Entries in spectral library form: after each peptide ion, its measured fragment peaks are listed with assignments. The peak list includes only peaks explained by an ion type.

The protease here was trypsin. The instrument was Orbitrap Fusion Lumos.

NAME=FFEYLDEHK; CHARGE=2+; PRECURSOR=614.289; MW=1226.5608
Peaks
#1 120.081 | 100.0 (imm F)
#2 129.102 | 34.7 (y1-H2O)
#3 130.086 | 9.2 (y1-NH3)
#4 136.076 | 31.3 (imm Y)
#5 147.113 | 20.3 (y1)
#6 249.125 | 7.2 (int. FE-CO)
#7 266.163 | 7.4 (y2-H2O)
#8 267.150 | 47.9 (a2)
#9 277.119 | 6.6 (int. FE)
#10 284.173 | 15.1 (y2)
#11 295.146 | 16.8 (b2)
#12 395.206 | 8.1 (y3-H2O)
#13 413.216 | 6.3 (y3)
#14 528.243 | 7.6 (y4)
#15 641.328 | 11.9 (y5)
#16 804.392 | 24.9 (y6)
#17 915.426 | 12.2 (y7-H2O)
#18 933.434 | 31.4 (y7)
#19 1080.504 | 8.9 (y8)
Reliability: almost certain

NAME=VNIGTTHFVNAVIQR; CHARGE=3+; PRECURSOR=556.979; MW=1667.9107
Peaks
#1 158.093 | 14.3 (y1-NH3)
#2 175.119 | 45.1 (y1)
#3 186.124 | 17.1 (a2)
#4 197.092 | 25.5 (b2-NH3)
#5 214.119 | 85.9 (b2)
#6 397.184 | 14.9 (int. GTTH)
#7 515.327 | 26.0 (y4)
#8 542.309 | 50.8 (y9^2)
#9 586.370 | 16.2 (y5)
#10 671.869 | 59.0 (y12^2)
#11 700.409 | 61.3 (y6)
#12 728.408 | 46.3 (y13^2)
#13 785.429 | 33.2 (y14^2)
#14 946.548 | 100.0 (y8)
#15 1083.609 | 20.2 (y9)
Reliability: almost certain

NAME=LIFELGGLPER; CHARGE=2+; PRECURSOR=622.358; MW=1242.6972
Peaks
#1 120.081 | 78.5 (imm F)
#2 175.119 | 21.1 (y1)
#3 199.181 | 76.4 (a2)
#4 215.140 | 9.4 (int. EL-CO)
#5 227.176 | 41.1 (b2)
#6 233.165 | 10.7 (int. IF-CO)
#7 243.135 | 5.7 (int. EL)
#8 249.124 | 19.4 (int. FE-CO)
#9 261.159 | 9.9 (int. IF)
#10 277.119 | 28.3 (int. FE)
#11 374.244 | 7.3 (b3)
#12 384.190 | 16.3 (y3-NH3)
#13 390.204 | 14.3 (int. IFE)
#14 401.215 | 17.1 (y3)
#15 503.289 | 7.5 (b4)
#16 571.324 | 16.5 (y5)
#17 628.344 | 83.3 (y6)
#18 741.426 | 67.8 (y7)
#19 852.463 | 6.0 (y8-H2O)
#20 870.469 | 35.8 (y8)
#21 1017.538 | 100.0 (y9)
#22 1130.621 | 5.2 (y10)
Reliability: almost certain

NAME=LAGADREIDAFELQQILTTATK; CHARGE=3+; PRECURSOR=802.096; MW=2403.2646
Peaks
#1 157.134 | 22.5 (a2)
#2 185.129 | 15.0 (b2)
#3 191.118 | 9.0 (int. AF-CO)
#4 197.129 | 23.4 (int. LT-H2O)
#5 215.140 | 14.7 (int. LT)
#6 219.113 | 11.4 (int. AF)
#7 242.150 | 29.7 (b3)
#8 248.161 | 25.9 (y2)
#9 257.125 | 9.1 (int. QQ)
#10 277.120 | 15.1 (int. FE)
#11 319.198 | 18.0 (y3)
#12 370.211 | 14.0 (int. LQQ)
#13 420.247 | 30.8 (y4)
#14 471.240 | 13.1 (b9^2)
#15 493.289 | 11.0 (y9-H2O^2)
#16 506.759 | 11.0 (b10^2)
#17 521.294 | 48.4 (y5)
#18 634.378 | 66.4 (y6)
#19 644.813 | 10.0 (b12^2)
#20 713.354 | 11.8 (b7)
#21 747.462 | 43.2 (y7)
#22 826.444 | 11.2 (b8)
#23 858.499 | 21.9 (y8-NH3)
#24 875.521 | 48.2 (y8)
#25 941.470 | 79.3 (b9)
#26 985.565 | 13.3 (y9-H2O)
#27 986.558 | 30.1 (y9-NH3)
#28 1003.577 | 31.3 (y9)
#29 1012.508 | 87.2 (b10)
#30 1099.641 | 8.9 (y10-NH3)
#31 1116.662 | 16.3 (y10)
#32 1159.575 | 47.4 (b11)
#33 1260.623 | 28.2 (a12)
#34 1288.620 | 100.0 (b12)
#35 1401.699 | 27.3 (b13)
Reliability: almost certain

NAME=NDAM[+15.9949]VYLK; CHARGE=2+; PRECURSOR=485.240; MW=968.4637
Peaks
#1 129.102 | 73.7 (y1-H2O)
#2 130.086 | 47.2 (y1-NH3)
#3 136.076 | 30.6 (imm Y)
#4 147.113 | 100.0 (y1)
#5 202.083 | 47.0 (a2)
#6 213.051 | 12.5 (b2-NH3)
#7 230.078 | 62.5 (b2)
#8 260.198 | 53.6 (y2)
#9 284.089 | 12.6 (b3-NH3)
#10 301.116 | 24.4 (b3)
#11 318.149 | 27.3 (int. AM[+15.9949]V)
#12 334.108 | 14.9 (int. DAM[+15.9949])
#13 410.177 | 22.3 (int. M[+15.9949]VY)
#14 423.262 | 79.7 (y3)
#15 433.177 | 12.8 (int. DAM[+15.9949]V)
#16 448.151 | 14.0 (b4)
#17 481.214 | 13.6 (int. AM[+15.9949]VY)
#18 522.330 | 51.7 (y4)
#19 605.367 | 35.2 (y5-CH4SO)
#20 669.366 | 49.7 (y5)
#21 676.404 | 65.9 (y6-CH4SO)
#22 740.404 | 52.6 (y6)
#23 791.432 | 29.2 (y7-CH4SO)
#24 855.431 | 31.3 (y7)
Reliability: almost certain

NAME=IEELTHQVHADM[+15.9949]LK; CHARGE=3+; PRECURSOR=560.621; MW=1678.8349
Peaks
#1 147.113 | 41.7 (y1)
#2 200.140 | 22.0 (int. QV-CO)
#3 215.139 | 100.0 (a2)
#4 228.134 | 9.1 (int. QV)
#5 239.115 | 9.7 (int. TH)
#6 243.135 | 61.7 (b2)
#7 260.197 | 19.3 (y2)
#8 372.178 | 18.6 (b3)
#9 407.233 | 17.2 (y3)
#10 480.257 | 9.6 (int. LTHQ)
#11 515.778 | 12.7 (y9-CH4SO^2)
#12 547.776 | 22.2 (y9^2)
#13 593.295 | 20.2 (y5)
#14 598.309 | 11.9 (y10^2)
#15 654.846 | 11.4 (y11^2)
#16 666.360 | 20.2 (y6-CH4SO)
#17 710.362 | 17.4 (y12-H2O^2)
#18 719.365 | 24.0 (y12^2)
#19 730.358 | 23.5 (y6)
#20 751.882 | 19.8 (y13-CH4SO^2)
#21 775.379 | 15.5 (y13-NH3^2)
#22 783.883 | 25.6 (y13^2)
#23 829.431 | 11.9 (y7)
#24 893.490 | 16.5 (y8-CH4SO)
#25 940.468 | 8.8 (y8-NH3)
#26 957.473 | 13.0 (y8)
Reliability: almost certain